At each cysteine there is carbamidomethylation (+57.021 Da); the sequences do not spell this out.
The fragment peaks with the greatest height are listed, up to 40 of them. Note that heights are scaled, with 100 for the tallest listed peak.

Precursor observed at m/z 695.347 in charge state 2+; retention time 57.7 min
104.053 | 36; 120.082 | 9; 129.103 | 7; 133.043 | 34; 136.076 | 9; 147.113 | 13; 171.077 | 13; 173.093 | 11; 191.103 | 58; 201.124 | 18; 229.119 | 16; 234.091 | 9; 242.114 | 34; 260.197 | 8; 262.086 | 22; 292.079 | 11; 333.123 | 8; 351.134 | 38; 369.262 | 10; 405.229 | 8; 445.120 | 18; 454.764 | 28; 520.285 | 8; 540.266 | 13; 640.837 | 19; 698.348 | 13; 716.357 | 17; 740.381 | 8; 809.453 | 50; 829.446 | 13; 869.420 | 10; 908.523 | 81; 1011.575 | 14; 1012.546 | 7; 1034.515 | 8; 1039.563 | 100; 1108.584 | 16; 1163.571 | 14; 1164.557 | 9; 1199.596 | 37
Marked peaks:
y2+	191.103
y3+	351.134
b3+	369.262
b7+	809.453
b7++	405.229
b8+	908.523
b8++	454.764
b9+	1039.563
b9++	520.285
b10+	1199.596
y2-H2O+	173.093
y3-H2O+	333.123
internal EV-CO	201.124
internal EV	229.119
internal CT-CO	234.091
internal CT	262.086
internal MC	292.079
internal PEVDV	540.266
M immonium	104.053
C(cam) immonium	133.043
ID: LVRPEVDVMCTA
Confidence: fairly high, 85%
Could also be: anything else, very low, 15%
Theoretical neutral mass: 1388.6792 Da | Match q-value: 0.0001 | Source protein: Albumin (ALB, P02768) | Position in protein: 139-150 | Observed mass: 1388.679 Da | Termini: one end was not made by the enzyme | Stretches of unproven order: L1-R3, P4-D7, T11-A12

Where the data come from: Biological source: Homo sapiens. Sample conditions: material: tracheal aspirate; clinical group: intubated premature infant with lung injury. Digestion was done with trypsin. Precursors were fragmented using HCD; instrument: Q Exactive.